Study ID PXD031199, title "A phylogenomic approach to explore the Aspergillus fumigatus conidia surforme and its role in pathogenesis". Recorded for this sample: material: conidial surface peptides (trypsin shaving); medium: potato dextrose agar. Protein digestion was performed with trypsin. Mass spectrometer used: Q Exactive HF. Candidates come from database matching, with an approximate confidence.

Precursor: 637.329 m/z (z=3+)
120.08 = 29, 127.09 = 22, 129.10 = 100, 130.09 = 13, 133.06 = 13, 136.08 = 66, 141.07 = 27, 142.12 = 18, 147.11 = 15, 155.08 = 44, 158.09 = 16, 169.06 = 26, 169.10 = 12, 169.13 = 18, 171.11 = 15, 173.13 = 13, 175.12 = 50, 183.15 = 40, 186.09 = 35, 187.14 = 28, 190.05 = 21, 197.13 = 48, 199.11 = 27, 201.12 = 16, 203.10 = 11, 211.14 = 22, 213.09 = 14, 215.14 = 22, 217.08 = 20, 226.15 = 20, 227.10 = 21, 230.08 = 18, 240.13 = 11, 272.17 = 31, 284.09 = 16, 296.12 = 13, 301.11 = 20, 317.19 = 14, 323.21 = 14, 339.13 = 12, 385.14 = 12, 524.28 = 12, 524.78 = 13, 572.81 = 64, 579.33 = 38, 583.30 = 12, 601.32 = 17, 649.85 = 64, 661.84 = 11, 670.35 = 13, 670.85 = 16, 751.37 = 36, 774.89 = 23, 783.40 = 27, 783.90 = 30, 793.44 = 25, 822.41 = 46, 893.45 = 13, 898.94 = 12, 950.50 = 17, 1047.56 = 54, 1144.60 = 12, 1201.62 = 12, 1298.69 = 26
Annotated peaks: -
Proposed sequence: not identified
Precursor neutral mass: 1908.965 Da